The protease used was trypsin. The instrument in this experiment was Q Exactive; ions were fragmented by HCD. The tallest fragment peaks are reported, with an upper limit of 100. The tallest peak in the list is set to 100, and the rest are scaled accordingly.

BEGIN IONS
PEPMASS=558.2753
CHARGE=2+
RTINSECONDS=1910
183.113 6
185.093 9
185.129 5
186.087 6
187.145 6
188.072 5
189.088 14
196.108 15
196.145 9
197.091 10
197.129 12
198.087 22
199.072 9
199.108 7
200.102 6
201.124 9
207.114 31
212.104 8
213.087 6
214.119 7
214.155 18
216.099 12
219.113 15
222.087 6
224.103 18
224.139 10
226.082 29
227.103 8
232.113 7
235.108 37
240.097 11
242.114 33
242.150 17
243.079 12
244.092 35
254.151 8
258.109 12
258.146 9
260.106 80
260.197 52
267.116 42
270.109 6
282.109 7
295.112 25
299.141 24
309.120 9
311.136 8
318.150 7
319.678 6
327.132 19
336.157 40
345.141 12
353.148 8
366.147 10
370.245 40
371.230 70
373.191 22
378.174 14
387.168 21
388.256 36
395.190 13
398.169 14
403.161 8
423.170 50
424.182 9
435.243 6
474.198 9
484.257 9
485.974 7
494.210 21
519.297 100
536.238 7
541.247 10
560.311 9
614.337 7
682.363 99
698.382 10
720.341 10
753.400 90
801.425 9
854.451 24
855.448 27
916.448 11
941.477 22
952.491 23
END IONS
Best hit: SSSTAYMQLK
Conf.: almost certain, 99%
Calculated mass: 1114.5329 Da
Error: +2.9 ppm
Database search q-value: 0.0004
Measured neutral mass: 1114.536 Da
Residues whose order the peaks leave open: L9-K10
Matched peaks: 519.30 -> y4 | 682.36 -> y5 | 753.40 -> y6 | 371.23 -> y3-17 | 260.20 -> y2 | 423.17 -> internal-YMQ | 336.16 -> internal-TAY | 370.25 -> y3-18 | 388.26 -> y3 | 244.09 -> b3-18 | 854.45 -> y7 | 373.19 -> internal-MQL | 941.48 -> y8 | 494.21 -> internal-AYMQ | 345.14 -> b4-18 | 366.15 -> internal-AYM